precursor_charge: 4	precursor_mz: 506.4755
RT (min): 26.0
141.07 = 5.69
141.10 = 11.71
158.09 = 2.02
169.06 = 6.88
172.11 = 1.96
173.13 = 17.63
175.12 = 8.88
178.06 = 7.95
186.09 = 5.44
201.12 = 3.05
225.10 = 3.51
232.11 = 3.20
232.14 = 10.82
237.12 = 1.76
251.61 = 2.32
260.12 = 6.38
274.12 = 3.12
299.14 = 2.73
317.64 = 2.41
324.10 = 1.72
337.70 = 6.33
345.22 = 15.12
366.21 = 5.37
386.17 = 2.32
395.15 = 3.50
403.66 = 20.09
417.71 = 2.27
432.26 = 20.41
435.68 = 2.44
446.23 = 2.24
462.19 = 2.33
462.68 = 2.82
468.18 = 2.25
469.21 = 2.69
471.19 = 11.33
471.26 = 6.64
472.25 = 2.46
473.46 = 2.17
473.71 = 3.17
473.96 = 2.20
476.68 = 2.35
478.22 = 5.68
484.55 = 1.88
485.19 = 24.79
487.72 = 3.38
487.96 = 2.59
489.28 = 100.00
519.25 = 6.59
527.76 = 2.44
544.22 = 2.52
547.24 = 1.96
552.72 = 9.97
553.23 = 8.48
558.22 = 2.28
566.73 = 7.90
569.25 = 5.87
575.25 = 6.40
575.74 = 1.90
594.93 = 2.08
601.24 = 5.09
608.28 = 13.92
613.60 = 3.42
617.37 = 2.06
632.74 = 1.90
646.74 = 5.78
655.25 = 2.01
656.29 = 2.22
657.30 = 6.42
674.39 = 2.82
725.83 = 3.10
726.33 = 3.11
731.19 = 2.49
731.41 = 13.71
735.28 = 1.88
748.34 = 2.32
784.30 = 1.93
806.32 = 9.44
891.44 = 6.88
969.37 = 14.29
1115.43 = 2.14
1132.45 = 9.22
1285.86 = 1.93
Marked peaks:
- 175.12: y1
- 232.14: y2
- 345.22: y3
- 432.26: y4
- 489.28: y5
- 731.41: y6
- 366.21: y6^2+
- 891.44: y7
- 446.23: y7^2+
- 527.76: y8^2+
- 186.09: b2
- 547.24: b5
- 274.12: b5^2+
- 317.64: b6^2+
- 806.32: b8
- 403.66: b8^2+
- 969.37: b9
- 485.19: b9^2+
- 1132.45: b10
- 566.73: b10^2+
- 646.74: b11^2+
- 471.26: y5-18
- 472.25: y5-17
- 519.25: y8-17^2+
- 169.06: b2-17
- 395.15: b8-17^2+
- 476.68: b9-17^2+
- 158.09: a2
- 173.13: internal SL-28
- 201.12: internal SL
- 225.10: internal HS
- 324.10: internal YC[+57.0215]
Best hit: ANHSHSGDYYC[+57.0215]K[+114.0429]GSLGR
Reliability: almost certain
Modifications: carbamidomethylation on C11 and a diglycine remnant of ubiquitin on K12; Formula: C83H123N29O29S; Calculated mass: 2021.8762 Da; Intensity explained: 64%; Bonds covered: 12 of 16; Order not shown by the fragments: A1-N2, H3-H5, G7-D8

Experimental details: This one is from Mus musculus. Sample conditions: material: macrophages; treatment: lipopolysaccharide; extract: K-ε-GG ubiquitin remnant peptide enrichment. The protease used was trypsin. The fragmentation method was HCD, and the measurements were made on Q Exactive.